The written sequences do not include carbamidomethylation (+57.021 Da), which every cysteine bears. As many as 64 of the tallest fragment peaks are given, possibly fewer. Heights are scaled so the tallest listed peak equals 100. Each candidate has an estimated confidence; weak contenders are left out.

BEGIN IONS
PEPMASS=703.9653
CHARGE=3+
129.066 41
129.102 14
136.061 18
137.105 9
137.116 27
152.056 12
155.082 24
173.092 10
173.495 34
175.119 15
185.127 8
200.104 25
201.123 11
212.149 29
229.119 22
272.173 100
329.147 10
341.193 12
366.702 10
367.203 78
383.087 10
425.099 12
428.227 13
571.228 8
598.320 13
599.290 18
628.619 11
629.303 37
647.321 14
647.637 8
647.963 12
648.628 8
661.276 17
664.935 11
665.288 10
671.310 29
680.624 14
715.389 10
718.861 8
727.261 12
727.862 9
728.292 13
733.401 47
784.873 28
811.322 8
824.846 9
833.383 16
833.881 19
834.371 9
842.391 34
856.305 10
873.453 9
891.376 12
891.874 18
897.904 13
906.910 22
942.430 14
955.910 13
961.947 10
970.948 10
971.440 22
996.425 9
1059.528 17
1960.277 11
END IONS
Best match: AGAEDDEEK(+8)GEGT(ph)PR(+10)EEGK(+8)
Conf.: 0.99
Modifications: a heavy SILAC label on K9, phosphorylation on T13, a heavy SILAC label on R15 and a heavy SILAC label on K19
Elemental formula: C61[13C]18H127N16[15N]8O40P
Precursor error: -0.2 ppm
Intensity explained: 50%
Backbone bonds with an ion: 9 of 18
Precursor neutral mass: 2108.874 Da
Stretches of unproven order: A1-G2, D6-E8, K9-E11, G12-T13, P14-E16, G18-K19
Assignments: 129.066 (b_2), 137.116 (y_1-H2O), 200.104 (b_3), 212.149 (y_2), 329.147 (b_4), 341.193 (y_3), 367.203 (y_6^2), 598.320 (y_11-H3PO4^2), 647.321 (y_11^2), 661.276 (y_17^3), 671.310 (p-H3PO4^3), 715.389 (y_6-H2O), 733.401 (y_6), 784.873 (y_14-H3PO4^2), 824.846 (y_14-H2O^2), 833.881 (y_14^2), 834.371 (y_14^2 M+1), 842.391 (y_15-H3PO4^2), 873.453 (y_8-H3PO4), 891.376 (y_15^2), 891.874 (y_15^2 M+1), 906.910 (y_16-H3PO4^2), 942.430 (y_17-H3PO4^2), 955.910 (y_16^2), 970.948 (y_18-H3PO4^2), 971.440 (y_8), 1059.528 (y_10-H3PO4)

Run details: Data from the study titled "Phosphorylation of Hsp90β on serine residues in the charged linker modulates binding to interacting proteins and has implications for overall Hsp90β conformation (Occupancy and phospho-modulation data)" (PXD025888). The sample was obtained from Homo sapiens. Instrument used: Orbitrap Fusion.